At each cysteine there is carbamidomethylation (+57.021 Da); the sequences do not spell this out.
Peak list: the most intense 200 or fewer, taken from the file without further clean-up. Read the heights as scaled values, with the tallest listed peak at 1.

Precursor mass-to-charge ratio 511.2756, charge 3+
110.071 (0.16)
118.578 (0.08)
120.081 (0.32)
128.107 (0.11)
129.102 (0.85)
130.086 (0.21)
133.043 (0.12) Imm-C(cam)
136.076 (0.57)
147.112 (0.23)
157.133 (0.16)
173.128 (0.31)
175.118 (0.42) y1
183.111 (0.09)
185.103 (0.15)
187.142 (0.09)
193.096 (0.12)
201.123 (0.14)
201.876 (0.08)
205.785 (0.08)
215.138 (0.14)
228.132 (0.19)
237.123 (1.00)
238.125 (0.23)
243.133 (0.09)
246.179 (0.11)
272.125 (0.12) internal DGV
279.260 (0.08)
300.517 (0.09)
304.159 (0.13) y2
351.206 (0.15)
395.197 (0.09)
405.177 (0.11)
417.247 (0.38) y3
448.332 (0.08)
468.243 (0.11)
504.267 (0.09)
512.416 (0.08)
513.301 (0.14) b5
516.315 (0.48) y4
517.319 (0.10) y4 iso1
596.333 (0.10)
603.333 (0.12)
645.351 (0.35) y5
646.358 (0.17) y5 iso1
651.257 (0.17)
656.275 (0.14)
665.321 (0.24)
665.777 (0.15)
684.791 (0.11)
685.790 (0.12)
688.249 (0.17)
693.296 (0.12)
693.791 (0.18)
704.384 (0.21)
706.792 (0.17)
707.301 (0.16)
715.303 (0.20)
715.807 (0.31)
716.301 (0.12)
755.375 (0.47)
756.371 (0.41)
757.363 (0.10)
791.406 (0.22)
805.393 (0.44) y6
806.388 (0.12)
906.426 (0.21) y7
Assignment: LKDGVLTCEVLER (confidence 0.99)
Chemical formula: C65H114N18O22S; Mass error: -1.7 ppm; Intensity explained: 23%; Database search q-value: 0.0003; Protein: Exodeoxyribonuclease 7 large subunit (xseA, A0ABM5LYT0); Protein positions: 431-443

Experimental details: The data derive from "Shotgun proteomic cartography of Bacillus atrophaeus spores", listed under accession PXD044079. The sample derives from Bacillus atrophaeus ATCC 9372. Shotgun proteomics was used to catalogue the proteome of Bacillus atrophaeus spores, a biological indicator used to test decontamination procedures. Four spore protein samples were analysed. Sample details: strain: ATCC 9372; material: spores; extract: SDS-PAGE single band, trypsin digest. The sample was digested using trypsin. Recorded on Q Exactive HF.